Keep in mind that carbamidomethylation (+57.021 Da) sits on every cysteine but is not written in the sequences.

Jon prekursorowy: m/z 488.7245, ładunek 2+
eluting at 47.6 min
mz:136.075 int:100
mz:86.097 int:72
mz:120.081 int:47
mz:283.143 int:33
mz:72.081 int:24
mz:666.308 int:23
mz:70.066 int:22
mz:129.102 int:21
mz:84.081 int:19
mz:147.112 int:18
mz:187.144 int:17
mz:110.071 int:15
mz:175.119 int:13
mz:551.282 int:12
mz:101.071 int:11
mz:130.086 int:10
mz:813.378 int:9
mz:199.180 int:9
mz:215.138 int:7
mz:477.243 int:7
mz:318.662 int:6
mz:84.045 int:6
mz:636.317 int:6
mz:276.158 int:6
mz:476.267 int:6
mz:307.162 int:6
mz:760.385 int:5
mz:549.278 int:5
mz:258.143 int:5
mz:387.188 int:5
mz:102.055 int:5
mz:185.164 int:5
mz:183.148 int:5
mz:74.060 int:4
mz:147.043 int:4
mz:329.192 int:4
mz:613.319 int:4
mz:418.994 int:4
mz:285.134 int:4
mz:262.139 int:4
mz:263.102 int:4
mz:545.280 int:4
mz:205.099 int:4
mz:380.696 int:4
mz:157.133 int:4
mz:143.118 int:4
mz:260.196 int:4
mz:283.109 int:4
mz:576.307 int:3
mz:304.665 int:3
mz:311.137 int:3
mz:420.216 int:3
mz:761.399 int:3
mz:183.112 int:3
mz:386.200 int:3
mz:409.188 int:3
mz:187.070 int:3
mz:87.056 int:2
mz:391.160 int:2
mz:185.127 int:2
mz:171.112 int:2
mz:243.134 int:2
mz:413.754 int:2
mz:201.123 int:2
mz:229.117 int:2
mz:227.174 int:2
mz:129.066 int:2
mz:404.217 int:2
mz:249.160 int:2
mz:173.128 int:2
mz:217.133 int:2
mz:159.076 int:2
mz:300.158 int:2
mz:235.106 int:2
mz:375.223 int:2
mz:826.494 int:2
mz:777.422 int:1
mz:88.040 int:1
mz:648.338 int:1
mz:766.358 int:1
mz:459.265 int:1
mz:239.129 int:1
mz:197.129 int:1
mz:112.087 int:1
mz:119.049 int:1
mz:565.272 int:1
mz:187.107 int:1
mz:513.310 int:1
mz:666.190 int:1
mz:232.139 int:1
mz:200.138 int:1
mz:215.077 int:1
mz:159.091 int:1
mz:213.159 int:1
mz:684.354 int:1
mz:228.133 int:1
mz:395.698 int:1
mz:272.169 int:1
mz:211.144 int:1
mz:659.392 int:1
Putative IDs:
* YFDFQEK (99%)
Mods: none
Calculated mass: 975.4338 Da
Error: +0.7 ppm
Matched intensity: 48%
Bonds covered: 6 of 6
Fragment ions: 84.05 (immonium E-18); 84.08 (immonium K-17); 88.04 (immonium D); 101.07 (immonium Q); 102.06 (immonium E); 120.08 (immonium F); 129.10 (y1-18); 130.09 (y1-17); 136.08 (immonium Y); 147.11 (y1); 258.14 (y2-18); 276.16 (y2); 283.14 (a2); 311.14 (b2); 386.20 (y3-18); 387.19 (y3-17); 391.16 (int DFQ); 404.22 (y3); 551.28 (y4); 666.31 (y5); 813.38 (y6)

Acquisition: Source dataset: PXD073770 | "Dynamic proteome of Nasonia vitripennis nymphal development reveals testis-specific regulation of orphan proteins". Sample source (organism): Nasonia vitripennis. The protease used was trypsin. Instrument of acquisition: Q Exactive HF.